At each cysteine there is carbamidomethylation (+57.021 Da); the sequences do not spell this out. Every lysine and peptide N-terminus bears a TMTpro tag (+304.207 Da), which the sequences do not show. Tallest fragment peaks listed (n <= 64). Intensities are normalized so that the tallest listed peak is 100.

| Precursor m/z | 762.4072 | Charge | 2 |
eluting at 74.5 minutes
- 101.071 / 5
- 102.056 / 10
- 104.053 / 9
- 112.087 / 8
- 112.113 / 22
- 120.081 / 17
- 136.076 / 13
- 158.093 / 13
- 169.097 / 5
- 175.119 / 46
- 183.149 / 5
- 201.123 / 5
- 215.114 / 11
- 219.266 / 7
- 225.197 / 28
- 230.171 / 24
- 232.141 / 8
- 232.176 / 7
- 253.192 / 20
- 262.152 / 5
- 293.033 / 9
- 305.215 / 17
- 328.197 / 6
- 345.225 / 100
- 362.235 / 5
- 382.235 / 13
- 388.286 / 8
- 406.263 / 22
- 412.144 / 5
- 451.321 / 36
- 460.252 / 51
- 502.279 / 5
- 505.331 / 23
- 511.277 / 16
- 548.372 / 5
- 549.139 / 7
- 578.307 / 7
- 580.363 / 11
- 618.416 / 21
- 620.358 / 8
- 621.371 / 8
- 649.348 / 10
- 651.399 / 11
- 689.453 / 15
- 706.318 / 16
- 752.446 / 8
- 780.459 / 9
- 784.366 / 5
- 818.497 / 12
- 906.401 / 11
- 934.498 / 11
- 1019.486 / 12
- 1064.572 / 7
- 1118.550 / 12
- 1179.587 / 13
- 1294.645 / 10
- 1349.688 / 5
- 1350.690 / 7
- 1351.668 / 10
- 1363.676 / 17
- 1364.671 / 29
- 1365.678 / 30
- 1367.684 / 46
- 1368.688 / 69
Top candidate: TVLAEMDDLGR
Match probability: 0.99
Modifications: only the fixed ones
Molecular formula: C58[13C]7H111N15[15N]2O22S
Theoretical neutral mass: 1522.7986 Da
Error: +0.8 ppm
Backbone bonds with an ion: 9 of 10
Observed mass: 1522.800 Da
Order taken from the database: M6-D7
Fragment assignments: 102.056 -> imm(E), 104.053 -> imm(M), 112.087 -> imm(R-NH3), 158.093 -> y1-NH3, 175.119 -> y1, 215.114 -> y2-NH3, 232.141 -> y2, 305.215 -> cleaved tag, 328.197 -> y3-NH3, 345.225 -> y3, 406.263 -> b1, 460.252 -> y4, 505.331 -> b2, 618.416 -> b3, 689.453 -> b4, 706.318 -> y6, 818.497 -> b5, 906.401 -> y8, 1019.486 -> y9, 1064.572 -> b7, 1118.550 -> y10, 1179.587 -> b8, 1349.688 -> b10, 1350.690 -> b10 iso1

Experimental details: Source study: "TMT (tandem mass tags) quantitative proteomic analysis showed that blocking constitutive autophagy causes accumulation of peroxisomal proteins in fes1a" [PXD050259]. The sample comes from Arabidopsis thaliana. Sample details: material: seedlings; medium: MS solid medium. The digestion used trypsin. Mass spectrometer: Q Exactive HF. Fragmentation method: HCD.